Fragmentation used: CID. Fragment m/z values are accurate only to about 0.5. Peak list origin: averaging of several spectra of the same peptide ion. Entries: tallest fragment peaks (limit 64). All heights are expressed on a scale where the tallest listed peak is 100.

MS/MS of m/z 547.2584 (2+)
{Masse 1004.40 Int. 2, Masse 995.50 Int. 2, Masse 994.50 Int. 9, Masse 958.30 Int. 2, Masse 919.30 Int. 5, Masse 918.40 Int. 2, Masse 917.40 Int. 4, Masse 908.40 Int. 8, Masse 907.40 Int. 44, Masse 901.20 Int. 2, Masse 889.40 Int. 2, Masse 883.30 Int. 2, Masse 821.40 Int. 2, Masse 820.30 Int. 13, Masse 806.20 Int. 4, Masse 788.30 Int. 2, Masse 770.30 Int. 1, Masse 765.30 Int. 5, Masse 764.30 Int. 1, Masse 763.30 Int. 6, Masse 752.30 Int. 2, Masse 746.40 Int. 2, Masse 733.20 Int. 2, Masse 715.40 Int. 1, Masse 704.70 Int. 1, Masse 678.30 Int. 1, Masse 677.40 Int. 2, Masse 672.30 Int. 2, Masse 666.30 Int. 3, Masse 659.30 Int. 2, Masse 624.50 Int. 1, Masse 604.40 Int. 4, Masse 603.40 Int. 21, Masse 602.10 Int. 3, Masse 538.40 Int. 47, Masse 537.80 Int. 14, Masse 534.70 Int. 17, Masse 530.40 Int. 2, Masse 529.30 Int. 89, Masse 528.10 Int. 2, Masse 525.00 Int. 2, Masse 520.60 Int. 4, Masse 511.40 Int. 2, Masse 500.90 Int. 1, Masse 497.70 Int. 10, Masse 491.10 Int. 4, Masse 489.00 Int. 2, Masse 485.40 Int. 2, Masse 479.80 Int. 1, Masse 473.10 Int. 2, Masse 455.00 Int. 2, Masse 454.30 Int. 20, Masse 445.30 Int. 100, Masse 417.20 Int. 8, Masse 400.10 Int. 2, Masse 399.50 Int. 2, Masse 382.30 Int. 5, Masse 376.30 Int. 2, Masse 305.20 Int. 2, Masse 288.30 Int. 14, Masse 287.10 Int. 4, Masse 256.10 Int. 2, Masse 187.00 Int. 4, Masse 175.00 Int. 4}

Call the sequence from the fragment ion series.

Precursor neutral mass is 1092.502 Da (m/z 547.2584, charge state 2+).

y-ion series, C-terminus onward, starting at 19.018 (water plus a proton):
y1 175.00: +155.98 = R
y2 288.30: +113.30 = L/I
y3 417.20: +128.90 = E
y4 603.40: +186.20 = W
y? 763.30: +159.90 = a gap consistent with C + G
y? 820.30: +57.00 = G
y? 907.40: +87.10 = S
y? 994.50: +87.10 = S
Remainder from the last y ion to MH+: 99.01 = V

Beginning at a proton (1.007), read the b ions from the N-terminus:
b? 187.00: +185.99 = a gap consistent with W, or A + D, or E + G, or S + V
b? 491.10: +304.10 = residues not identified by this step
b? 806.20: +315.10 = a gap consistent with E + W
b? 919.30: +113.10 = L/I
Interval from the last b ion to the full peptide (MH+ less H2O): 156.20 = R

Sequence with mass gaps: VSSG(159.90 Da)WELR. Each L may be isoleucine.

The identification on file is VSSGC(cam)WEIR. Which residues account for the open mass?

159.90 = C(cam) (calculated 160.031)
The whole peptide comes to 1092.502 Da, against 1092.502 measured.

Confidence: 99%
Annotated peaks: 175.00 -> y(1), 187.00 -> b(2), 288.30 -> y(2), 382.30 -> y(5) 2+, 400.10 -> y(3)-NH3, 417.20 -> y(3), 445.30 -> y(7)-H2O 2+, 454.30 -> y(7) 2+, 491.10 -> b(5), 497.70 -> y(8) 2+, 538.40 -> precursor-H2O 2+, 603.40 -> y(4), 604.40 -> y(4) 13C, 763.30 -> y(5), 764.30 -> y(5) 13C, 788.30 -> b(7)-H2O, 806.20 -> b(7), 820.30 -> y(6), 821.40 -> y(6) 13C, 901.20 -> b(8)-H2O, 907.40 -> y(7), 908.40 -> y(7) 13C, 919.30 -> b(8), 994.50 -> y(8), 995.50 -> y(8) 13C